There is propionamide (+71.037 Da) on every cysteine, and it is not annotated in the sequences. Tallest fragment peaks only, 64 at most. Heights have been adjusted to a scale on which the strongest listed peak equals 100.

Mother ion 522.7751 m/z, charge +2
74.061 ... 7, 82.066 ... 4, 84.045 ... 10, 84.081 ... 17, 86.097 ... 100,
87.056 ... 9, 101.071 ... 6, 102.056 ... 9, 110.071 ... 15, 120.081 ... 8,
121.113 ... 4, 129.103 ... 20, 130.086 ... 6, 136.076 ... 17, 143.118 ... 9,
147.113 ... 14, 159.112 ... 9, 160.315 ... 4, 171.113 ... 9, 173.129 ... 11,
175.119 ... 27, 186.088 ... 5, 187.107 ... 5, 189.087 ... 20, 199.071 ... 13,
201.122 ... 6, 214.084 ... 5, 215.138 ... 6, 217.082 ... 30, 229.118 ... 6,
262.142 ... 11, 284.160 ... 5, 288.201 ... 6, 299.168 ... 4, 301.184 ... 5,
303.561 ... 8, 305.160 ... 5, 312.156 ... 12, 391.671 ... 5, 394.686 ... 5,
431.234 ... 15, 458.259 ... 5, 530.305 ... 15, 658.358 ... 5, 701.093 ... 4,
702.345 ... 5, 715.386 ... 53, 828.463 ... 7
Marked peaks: y1 +R = 175.119, y3 +QQ = 431.234, y4 +V = 530.305, y5 +Q = 658.358, y6 +G = 715.386, y7 +L = 828.463, b2 +DT = 217.082, b2-H2O = 199.071, b3-H2O = 312.156, a2 = 189.087, int. LG-CO = 143.118, int. LG = 171.113, int. GQ = 186.088, int. TL = 215.138, imm T = 74.061, imm Q-NH3 = 84.045, imm L/I = 86.097, imm Q = 101.071
Putative peptide: DTLGQVQQR
Probability correct: 0.99
Other possibilities: none
Modified residues: none
Molecular formula: C42H73N15O16
Precursor mass error: -0.3 ppm
Intensity explained: 60%
Cleavages seen: 6 of 8
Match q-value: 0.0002
Taxon: Bos taurus

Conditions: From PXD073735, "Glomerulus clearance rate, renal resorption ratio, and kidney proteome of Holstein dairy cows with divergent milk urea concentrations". The sample originates from Bos taurus. Recorded for this sample: strain: German Holstein; material: kidney cortex and medulla; medium: total mixed ration, 15% crude protein. The protease here was trypsin. MS/MS acquired on Q Exactive HF.